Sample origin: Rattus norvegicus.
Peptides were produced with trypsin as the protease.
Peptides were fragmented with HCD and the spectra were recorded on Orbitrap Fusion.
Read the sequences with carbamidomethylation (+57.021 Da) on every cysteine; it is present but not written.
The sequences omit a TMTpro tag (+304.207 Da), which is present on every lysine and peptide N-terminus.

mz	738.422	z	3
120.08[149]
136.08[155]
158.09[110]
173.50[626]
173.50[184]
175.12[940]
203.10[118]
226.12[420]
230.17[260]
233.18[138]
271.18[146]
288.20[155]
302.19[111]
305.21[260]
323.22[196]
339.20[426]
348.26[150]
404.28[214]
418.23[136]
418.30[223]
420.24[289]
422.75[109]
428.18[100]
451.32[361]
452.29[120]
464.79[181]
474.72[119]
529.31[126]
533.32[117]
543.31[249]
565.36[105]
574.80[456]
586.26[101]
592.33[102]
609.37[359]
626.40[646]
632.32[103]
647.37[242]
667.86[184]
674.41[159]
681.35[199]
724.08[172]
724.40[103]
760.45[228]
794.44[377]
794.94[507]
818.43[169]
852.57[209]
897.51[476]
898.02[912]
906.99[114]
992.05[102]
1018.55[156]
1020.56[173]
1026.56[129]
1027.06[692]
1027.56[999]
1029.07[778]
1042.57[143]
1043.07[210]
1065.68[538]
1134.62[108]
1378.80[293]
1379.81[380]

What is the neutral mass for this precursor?
Using (m/z − 1.00728) × 3, the mass is 2212.244 Da.

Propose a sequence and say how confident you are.
DATSRPTDNVLIPQLIR
Est. probability: 0.99
Competing matches: none in contention

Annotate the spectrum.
{"158.09": "y1-NH3", "175.12": "y1", "271.18": "y2-NH3", "288.20": "y2", "305.21": "whole tag", "339.20": "int. IPQ", "418.23": "b5^2+", "420.24": "b1", "428.18": "int. PTDN", "452.29": "int. LIPQ", "574.80": "b8^2+", "592.33": "b3", "609.37": "y5-NH3", "626.40": "y5", "681.35": "b10^2+", "794.44": "b12^2+", "794.94": "b12^2+ 13C", "818.43": "b5-NH3", "852.57": "y7", "897.51": "y16^2+", "898.02": "y16^2+ 13C", "906.99": "b14^2+", "1065.68": "y9", "1378.80": "y12", "1379.81": "y12 13C"}

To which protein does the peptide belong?
SEC63 homolog, protein translocation regulator (Sec63, A0A8I5ZYJ9), residues 263 to 279.

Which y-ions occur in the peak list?
y1, y2, y5, y7, y9, y12 and y16.